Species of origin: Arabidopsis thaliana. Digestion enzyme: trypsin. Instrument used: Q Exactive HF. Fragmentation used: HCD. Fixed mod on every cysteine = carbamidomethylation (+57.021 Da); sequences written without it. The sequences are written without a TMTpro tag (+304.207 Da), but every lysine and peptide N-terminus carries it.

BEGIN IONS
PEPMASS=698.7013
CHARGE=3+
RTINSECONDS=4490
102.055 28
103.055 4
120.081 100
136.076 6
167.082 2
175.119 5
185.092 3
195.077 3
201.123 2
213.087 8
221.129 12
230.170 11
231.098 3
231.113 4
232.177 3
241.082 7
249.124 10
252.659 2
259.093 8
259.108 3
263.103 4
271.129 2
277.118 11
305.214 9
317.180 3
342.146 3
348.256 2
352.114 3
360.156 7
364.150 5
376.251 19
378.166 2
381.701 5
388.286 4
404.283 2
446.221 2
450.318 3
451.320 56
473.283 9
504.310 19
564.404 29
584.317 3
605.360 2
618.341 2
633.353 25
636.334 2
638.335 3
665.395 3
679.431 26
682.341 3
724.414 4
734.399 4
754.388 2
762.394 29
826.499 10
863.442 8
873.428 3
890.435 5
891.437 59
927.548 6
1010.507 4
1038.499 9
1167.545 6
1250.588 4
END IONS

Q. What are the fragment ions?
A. 451.320 [y1], 564.404 [y2], 679.431 [y3], 826.499 [y4], 927.548 [y5], 376.251 [b1], 504.310 [b2], 633.353 [b3], 762.394 [b4], 891.437 [b5], 1038.499 [b6], 1167.545 [b7], 873.428 [b5-H2O], 1250.588 [b8-H2O], 348.256 [a1], 605.360 [a3], 734.399 [a4], 863.442 [a5], 1010.507 [a6], 213.087 [internal ET-H2O], 221.129 [internal TF-CO], 231.098 [internal ET], 231.113 [internal TF-H2O], 241.082 [internal EE-H2O], 249.124 [internal TF], 259.093 [internal EE], 259.108 [internal EF-H2O], 263.103 [internal FD], 277.118 [internal EF], 360.156 [internal FET-H2O], 364.150 [internal TFD], 378.166 [internal FET], 102.055 [E immonium], 120.081 [F immonium], 305.214 [cleaved tag]

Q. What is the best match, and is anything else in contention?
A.
- AQEEEFETFDLK - 99%